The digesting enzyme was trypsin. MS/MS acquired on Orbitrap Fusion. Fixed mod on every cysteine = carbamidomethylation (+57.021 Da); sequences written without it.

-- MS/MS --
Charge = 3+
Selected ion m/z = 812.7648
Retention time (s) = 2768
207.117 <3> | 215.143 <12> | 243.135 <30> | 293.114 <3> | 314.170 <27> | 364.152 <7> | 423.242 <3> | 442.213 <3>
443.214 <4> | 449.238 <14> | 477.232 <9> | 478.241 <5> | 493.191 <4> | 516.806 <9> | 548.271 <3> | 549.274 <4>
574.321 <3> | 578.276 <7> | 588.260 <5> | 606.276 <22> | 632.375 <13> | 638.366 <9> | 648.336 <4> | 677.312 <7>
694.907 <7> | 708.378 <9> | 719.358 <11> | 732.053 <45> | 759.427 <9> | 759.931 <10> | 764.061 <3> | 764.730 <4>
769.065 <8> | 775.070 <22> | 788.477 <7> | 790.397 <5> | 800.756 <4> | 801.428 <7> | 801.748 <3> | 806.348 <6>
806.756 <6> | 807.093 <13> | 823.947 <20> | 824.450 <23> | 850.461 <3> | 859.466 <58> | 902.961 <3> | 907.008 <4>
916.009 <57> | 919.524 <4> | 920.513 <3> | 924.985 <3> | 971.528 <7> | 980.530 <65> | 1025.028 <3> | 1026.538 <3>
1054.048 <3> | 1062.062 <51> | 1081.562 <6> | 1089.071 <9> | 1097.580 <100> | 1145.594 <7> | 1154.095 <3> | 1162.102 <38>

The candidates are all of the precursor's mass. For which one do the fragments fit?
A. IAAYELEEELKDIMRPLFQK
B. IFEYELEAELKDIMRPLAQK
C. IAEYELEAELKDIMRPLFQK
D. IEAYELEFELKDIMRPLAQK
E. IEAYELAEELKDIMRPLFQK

E. For the b and y ions, the match counts are 15 for A, 3 for B, 20 for C, 13 for D and 24 for E.

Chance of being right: 99%
Assignments:
632.375,y5
788.477,y6
919.524,y7
516.806,y8 2+
574.321,y9 2+
638.366,y10 2+
694.907,y11 2+
759.427,y12 2+
823.947,y13 2+
859.466,y14 2+
916.009,y15 2+
980.530,y16 2+
1062.062,y17 2+
708.378,y17 3+
1097.580,y18 2+
732.053,y18 3+
1162.102,y19 2+
775.070,y19 3+
243.135,b2
314.170,b3
477.232,b4
606.276,b5
719.358,b6
790.397,b7
902.961,b15 2+
1081.562,b18 2+
1145.594,b19 2+
850.461,y14-H2O 2+
907.008,y15-H2O 2+
971.528,y16-H2O 2+
1089.071,y18-NH3 2+
588.260,b5-H2O
449.238,a4
806.756,prec-H2O 3+
807.093,prec-NH3 3+
293.114,internal YE
364.152,internal EAY
443.214,internal ELAE
493.191,internal EAYE
759.931,y12 2+ iso1
824.450,y13 2+ iso1